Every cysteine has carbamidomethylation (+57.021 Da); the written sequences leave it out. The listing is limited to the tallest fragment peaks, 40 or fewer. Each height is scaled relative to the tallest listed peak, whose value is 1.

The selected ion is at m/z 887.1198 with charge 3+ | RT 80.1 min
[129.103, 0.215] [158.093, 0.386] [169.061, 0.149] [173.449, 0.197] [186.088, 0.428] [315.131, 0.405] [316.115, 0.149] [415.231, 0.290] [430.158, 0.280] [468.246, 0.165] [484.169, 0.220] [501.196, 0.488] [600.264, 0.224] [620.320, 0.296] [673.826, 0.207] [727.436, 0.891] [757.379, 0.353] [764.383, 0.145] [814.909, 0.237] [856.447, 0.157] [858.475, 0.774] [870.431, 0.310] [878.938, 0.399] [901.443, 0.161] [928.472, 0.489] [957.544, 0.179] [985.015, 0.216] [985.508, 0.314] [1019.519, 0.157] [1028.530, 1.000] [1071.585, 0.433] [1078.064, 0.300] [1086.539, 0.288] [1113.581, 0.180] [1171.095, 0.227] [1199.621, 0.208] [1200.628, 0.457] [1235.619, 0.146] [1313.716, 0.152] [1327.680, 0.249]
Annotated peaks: 727.436 y6 | 858.475 y7 | 957.544 y8 | 1071.585 y9 | 1200.628 y10 | 1313.716 y11 | 415.231 b4 | 673.826 b12++ | 901.443 b16++ | 129.103 y1-H2O | 468.246 internal PQLE
Best match: TGKQPMEVFEQALENVMPQLELK
Probability: 0.90
Modified residues: none
Monoisotopic mass: 2658.3397 Da
Error: -0.8 ppm
Intensity explained: 31%
Backbone bonds with an ion: 7 of 22
Residues whose order the peaks leave open: T1-Q4, P5-A12, P18-K23

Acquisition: The sample: organism: mouse cecal microbiota; treatment: 100% U-13C glucose labelling; medium: deoxygenated M9 medium with 0.3 g/L sodium thioglycolate; setting: anaerobic incubation. Proteolytic enzyme: trypsin. These are HCD spectra acquired on Orbitrap Fusion Lumos.